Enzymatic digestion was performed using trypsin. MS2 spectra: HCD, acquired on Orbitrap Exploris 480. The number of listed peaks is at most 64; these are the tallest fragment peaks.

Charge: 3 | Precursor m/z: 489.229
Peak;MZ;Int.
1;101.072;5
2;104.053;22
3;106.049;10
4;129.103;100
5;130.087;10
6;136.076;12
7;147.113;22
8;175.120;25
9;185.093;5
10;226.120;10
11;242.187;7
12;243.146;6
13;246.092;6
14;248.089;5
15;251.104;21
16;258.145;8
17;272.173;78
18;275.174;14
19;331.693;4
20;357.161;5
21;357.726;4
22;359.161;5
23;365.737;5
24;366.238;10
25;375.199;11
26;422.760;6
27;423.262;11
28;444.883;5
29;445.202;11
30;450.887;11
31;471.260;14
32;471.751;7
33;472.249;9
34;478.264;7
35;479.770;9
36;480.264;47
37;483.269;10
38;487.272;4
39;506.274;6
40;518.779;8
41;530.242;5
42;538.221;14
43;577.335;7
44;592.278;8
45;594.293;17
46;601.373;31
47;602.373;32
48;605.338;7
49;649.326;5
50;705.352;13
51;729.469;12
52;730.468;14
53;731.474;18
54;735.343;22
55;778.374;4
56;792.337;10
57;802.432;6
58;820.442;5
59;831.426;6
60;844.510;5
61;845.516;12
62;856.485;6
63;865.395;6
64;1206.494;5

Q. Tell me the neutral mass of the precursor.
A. That works out to 1464.665 Da: (m/z − 1.00728) × 3.

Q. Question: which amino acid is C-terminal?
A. Lysine, K.

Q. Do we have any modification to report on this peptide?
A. No reportable modification.

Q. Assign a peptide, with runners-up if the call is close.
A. DYKGHSEEEMIK, 99%

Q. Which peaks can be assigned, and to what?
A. 147.11 = y1, 649.33 = y5, 778.37 = y6, 865.40 = y7, 530.24 = y9++, 594.29 = y10++, 450.89 = y11+++, 538.22 = b9++, 1206.49 = b10, 129.10 = y1-H2O, 130.09 = y1-NH3, 242.19 = y2-H2O, 251.10 = a2, 104.05 = immonium M, 136.08 = immonium Y